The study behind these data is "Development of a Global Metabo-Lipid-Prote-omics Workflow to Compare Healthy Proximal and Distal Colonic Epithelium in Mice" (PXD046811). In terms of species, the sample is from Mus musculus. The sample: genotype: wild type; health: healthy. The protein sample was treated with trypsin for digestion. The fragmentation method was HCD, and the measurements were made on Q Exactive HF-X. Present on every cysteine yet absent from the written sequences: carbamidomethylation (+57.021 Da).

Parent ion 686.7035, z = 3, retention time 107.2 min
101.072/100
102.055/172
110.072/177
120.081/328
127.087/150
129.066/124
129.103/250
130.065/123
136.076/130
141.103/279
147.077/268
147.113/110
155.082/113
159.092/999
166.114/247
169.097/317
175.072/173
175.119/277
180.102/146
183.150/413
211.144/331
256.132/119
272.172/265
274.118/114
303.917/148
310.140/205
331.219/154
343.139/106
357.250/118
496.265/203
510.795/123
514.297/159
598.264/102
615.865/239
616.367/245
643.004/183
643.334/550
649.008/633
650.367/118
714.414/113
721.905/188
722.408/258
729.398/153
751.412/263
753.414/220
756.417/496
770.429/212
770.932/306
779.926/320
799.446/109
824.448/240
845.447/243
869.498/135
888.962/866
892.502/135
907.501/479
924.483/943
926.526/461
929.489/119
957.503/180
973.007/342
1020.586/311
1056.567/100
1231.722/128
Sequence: IPASMTAEELTLEILDRR, 90%
Modified residues: none
Calculated monoisotopic mass: 2057.0827 Da
Share of listed intensity explained: 31%
Bond coverage: 8 of 17
From protein: Arf-GAP with Rho-GAP domain, ANK repeat and PH domain-containing protein 1 (Arap1, Q4LDD4)
Location: 1195-1212
Protein's organism: Mus musculus
Measured neutral mass: 2057.089 Da
Order not shown by the fragments: A7-D16
Labelled peaks: y1 = 175.119, y2 = 331.219, y2^2+ = 166.114, y12^2+ = 729.398, y13^2+ = 779.926, y14^2+ = 845.447, y15^2+ = 888.962, y16^2+ = 924.483, y17^2+ = 973.007, y17^3+ = 649.008, b2 = 211.144, a2 = 183.150, immonium E = 102.055